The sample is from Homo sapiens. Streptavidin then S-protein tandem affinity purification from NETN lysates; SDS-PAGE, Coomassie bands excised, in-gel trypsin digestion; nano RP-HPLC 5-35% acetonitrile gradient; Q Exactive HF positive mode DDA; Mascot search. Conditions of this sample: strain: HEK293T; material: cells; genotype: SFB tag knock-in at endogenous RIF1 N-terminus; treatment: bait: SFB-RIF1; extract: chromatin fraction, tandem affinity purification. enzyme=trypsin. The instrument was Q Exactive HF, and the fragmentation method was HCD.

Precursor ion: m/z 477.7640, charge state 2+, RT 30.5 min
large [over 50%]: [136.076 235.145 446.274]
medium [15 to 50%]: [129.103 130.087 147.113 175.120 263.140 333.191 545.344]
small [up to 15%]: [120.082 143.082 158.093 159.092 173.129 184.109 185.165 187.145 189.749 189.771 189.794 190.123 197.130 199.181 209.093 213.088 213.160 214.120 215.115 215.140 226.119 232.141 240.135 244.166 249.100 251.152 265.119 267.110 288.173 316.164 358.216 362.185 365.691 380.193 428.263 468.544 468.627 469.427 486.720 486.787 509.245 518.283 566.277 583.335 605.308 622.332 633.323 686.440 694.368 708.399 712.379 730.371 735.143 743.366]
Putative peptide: NKEHLWK 0.99
Modifications: none; Error: +5.4 ppm; Protein: Telomere-associated protein RIF1 (RIF1, Q5UIP0); Protein's organism: Homo sapiens; Observed mass: 953.513 Da; Residues the ladder does not order: N1-K2
Peak identities:
129.103	y1-H2O
130.087	y1-NH3
147.113	y1
159.092	W immonium
226.119	b2-NH3
316.164	y2-NH3
333.191	y2
362.185	int EHL-H2O
380.193	int EHL
428.263	y3-H2O
446.274	y3
509.245	b4
583.335	y4
605.308	b5-NH3
622.332	b5
694.368	y5-H2O
712.379	y5